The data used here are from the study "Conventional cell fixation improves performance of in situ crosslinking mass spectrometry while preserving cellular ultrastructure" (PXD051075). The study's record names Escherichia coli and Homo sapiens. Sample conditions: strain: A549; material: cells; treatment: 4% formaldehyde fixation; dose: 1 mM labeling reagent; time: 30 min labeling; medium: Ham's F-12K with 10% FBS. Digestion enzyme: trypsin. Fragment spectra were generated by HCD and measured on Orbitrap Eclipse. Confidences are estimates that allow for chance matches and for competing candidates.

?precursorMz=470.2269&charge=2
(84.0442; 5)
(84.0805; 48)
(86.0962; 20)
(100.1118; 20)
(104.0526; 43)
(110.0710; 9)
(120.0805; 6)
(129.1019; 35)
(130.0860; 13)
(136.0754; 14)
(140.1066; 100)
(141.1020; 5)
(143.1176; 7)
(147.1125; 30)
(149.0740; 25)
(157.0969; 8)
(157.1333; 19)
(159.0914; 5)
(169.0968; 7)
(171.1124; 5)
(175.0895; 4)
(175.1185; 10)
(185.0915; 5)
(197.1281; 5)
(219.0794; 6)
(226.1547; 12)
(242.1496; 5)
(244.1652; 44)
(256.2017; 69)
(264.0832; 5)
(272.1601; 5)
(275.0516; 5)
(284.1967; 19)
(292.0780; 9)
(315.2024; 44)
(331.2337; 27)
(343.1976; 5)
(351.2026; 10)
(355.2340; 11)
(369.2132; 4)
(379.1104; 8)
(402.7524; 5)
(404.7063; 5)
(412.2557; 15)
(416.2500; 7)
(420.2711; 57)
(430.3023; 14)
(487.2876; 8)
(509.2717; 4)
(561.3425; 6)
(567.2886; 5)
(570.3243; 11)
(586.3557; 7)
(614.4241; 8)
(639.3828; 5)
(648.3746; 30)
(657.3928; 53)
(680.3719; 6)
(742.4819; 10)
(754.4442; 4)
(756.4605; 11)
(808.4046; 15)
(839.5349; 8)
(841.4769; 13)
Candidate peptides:
- MC[Carbamidomethyl]SMVK[Propionyl]K (prob. 0.90)
Chemical formula: C38H70N10O11S3
Precursor error: +0.5 ppm
Intensity explained: 27%
Bonds covered: 6 of 6
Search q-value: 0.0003
Observed mass: 938.439 Da
Stretches of unproven order: none
What each peak is: 84.0805 imm K-NH3; 104.0526 imm M; 129.1019 y1-H2O+; 147.1125 y1+; 648.3746 y5+; 331.2337 y2+; 808.4046 y6+; 430.3023 y3+; 130.0860 y1-NH3+; 292.0780 b2+; 379.1104 b3+; 561.3425 y4+; 264.0832 a2+; 404.7063 y6++